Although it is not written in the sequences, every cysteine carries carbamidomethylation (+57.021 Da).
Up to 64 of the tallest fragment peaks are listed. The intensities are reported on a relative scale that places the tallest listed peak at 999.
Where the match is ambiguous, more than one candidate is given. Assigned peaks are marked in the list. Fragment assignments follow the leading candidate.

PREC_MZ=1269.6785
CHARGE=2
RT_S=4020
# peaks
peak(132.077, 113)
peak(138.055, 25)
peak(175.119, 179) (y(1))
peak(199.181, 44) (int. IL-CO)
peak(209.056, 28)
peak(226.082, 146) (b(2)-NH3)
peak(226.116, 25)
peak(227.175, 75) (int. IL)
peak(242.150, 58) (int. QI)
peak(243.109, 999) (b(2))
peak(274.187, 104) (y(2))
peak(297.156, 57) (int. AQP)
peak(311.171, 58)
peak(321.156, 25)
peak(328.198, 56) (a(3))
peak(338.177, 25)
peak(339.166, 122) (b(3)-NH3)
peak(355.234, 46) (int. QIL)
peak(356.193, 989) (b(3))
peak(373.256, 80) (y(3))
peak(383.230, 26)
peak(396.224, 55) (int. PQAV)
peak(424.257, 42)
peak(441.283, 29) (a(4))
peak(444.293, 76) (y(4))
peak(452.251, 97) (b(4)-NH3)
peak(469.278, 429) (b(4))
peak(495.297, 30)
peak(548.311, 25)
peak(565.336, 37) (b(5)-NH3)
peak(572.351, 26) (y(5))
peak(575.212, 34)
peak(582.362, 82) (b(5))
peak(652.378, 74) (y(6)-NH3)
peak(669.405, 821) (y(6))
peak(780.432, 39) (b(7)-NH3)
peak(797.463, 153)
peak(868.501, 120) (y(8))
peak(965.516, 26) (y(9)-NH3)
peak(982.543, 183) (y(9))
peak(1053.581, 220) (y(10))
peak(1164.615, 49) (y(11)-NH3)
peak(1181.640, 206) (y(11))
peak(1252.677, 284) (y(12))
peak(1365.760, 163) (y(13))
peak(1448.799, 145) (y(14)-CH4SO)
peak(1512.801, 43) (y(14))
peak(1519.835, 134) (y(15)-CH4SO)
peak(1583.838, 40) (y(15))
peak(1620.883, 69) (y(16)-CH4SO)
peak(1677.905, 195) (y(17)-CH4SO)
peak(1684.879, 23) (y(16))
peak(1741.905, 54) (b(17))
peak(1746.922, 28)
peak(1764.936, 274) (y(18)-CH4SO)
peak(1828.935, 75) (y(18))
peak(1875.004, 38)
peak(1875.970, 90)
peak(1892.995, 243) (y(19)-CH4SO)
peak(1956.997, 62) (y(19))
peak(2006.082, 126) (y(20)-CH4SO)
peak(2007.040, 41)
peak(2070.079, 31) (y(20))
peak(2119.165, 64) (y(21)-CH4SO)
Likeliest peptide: NQILIQSGTAM(ox)LAQANAQPQAVVR
P(correct): 0.99
PTMs: oxidation on M11
Chemical formula: C107H184N34O35S
Calculated monoisotopic mass: 2537.3384 Da
Intensity explained: 90%
Cleavages seen: 21 of 23
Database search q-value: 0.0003
Precursor neutral mass: 2537.342 Da

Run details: The sample was obtained from Treponema denticola ATCC 35405. Sample conditions: strain: ATCC 35405. The digest was prepared with trypsin. Instrument and fragmentation method: Q Exactive, HCD.